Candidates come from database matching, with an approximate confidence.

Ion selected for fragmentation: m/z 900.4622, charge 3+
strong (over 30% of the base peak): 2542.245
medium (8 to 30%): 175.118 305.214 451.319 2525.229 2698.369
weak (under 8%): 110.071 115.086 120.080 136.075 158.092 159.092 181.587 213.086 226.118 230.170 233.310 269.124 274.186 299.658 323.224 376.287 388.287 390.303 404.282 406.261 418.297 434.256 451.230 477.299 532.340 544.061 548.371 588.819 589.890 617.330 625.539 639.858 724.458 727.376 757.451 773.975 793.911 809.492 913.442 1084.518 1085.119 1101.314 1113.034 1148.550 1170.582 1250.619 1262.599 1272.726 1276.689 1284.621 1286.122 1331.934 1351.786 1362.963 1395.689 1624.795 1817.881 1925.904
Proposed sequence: no confident match
Precursor neutral mass: 2698.365 Da

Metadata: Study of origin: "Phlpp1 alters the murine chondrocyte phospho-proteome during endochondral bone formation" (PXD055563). The sample comes from Mus musculus. Experimental condition: material: chondrocytes; extract: total protein (unenriched); fraction: 02. The protease used was trypsin. Spectrometer: Orbitrap Fusion Lumos.